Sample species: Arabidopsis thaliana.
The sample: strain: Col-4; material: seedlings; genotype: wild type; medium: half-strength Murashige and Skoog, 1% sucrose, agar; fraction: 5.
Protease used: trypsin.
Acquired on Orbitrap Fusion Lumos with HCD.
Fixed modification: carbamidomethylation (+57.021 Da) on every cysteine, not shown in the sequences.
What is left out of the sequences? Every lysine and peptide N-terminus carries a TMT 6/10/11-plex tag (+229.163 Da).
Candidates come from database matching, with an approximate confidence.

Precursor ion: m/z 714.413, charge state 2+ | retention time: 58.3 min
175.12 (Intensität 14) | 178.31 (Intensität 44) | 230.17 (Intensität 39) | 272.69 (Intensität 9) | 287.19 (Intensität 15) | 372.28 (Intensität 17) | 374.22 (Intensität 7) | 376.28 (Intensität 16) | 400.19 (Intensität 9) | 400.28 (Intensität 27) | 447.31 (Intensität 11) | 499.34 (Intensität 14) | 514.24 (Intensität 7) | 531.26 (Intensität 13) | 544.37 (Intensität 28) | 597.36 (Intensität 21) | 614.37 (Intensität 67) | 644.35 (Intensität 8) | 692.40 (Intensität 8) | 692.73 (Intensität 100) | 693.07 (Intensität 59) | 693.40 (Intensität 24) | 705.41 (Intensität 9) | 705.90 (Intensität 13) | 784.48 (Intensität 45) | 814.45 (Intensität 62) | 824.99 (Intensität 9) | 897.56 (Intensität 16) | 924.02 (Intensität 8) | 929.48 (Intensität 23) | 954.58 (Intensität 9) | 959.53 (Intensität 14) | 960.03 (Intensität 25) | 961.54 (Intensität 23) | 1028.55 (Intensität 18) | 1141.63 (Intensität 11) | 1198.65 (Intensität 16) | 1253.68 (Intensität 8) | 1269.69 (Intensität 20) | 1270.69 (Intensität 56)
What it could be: {"GLVDVAIGGNQR": "99%"}
Mods: only the fixed ones | Elemental formula: C58[13C]4H107N18[15N]O19 | Share of listed intensity explained: 46% | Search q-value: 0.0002 | Source protein: Putative serine protease-like protein (Q8RWB6) | Organism: Arabidopsis thaliana | Order not shown by the fragments: V5-A6, G9-Q11
Assignments: 175.12 (y1), 531.26 (y5), 644.35 (y6), 814.45 (y8), 929.48 (y9), 1028.55 (y10), 1141.63 (y11), 287.19 (b1), 400.28 (b2), 499.34 (b3), 614.37 (b4), 784.48 (b6), 897.56 (b7), 954.58 (b8), 400.19 (y3-NH3), 514.24 (y5-NH3), 372.28 (a2), 705.41 (precursor-H2O²⁺), 705.90 (precursor-NH3²⁺), 230.17 (tag ion)